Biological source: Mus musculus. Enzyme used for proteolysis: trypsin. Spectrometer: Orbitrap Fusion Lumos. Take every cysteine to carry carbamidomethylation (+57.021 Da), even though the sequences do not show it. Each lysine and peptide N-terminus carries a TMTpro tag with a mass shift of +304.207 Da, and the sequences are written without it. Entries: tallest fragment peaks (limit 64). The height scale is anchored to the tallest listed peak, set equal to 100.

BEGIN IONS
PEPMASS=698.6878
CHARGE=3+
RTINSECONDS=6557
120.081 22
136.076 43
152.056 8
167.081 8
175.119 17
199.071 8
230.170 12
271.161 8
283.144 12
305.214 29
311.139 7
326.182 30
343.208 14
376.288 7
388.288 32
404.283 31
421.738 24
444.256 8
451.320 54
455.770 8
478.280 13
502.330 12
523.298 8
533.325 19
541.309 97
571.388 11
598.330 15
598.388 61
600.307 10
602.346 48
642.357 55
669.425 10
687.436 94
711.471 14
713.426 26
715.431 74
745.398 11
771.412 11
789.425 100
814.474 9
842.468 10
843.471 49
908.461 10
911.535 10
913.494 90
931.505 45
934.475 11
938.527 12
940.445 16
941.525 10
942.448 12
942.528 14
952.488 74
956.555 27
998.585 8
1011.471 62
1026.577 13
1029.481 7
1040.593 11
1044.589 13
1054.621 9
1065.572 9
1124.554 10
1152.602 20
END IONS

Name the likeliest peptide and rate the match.
* VES(+79.97)LESLYFTPTPAR: almost certain

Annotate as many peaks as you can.
175.119 is y1, 343.208 is y3, 444.256 is y4, 541.309 is y5, 271.161 is y5^2+, 642.357 is y6, 789.425 is y7, 952.488 is y8, 1065.572 is y9, 1152.602 is y10, 404.283 is b1, 533.325 is b2, 942.448 is b5, 1029.481 is b6, 326.182 is y3-NH3, 523.298 is y5-H2O, 771.412 is y7-H2O, 934.475 is y8-H2O, 602.346 is b3-H3PO4, 715.431 is b4-H3PO4, 931.505 is b6-H3PO4, 1011.471 is b6-H2O, 1044.589 is b7-H3PO4, 1124.554 is b7-H2O, 376.288 is a1, 283.144 is YF-CO internal, 311.139 is YF internal, 120.081 is immonium F, 136.076 is immonium Y, 305.214 is tag ion

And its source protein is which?
Nuclear mitotic apparatus protein 1 (Numa1, E9Q7G0), residues 1749 to 1763.

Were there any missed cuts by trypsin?
Zero missed sites.

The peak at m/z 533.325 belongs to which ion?
Assignment for m/z 533.325: b2, i.e. the first 2 residues (VE), charge 1+.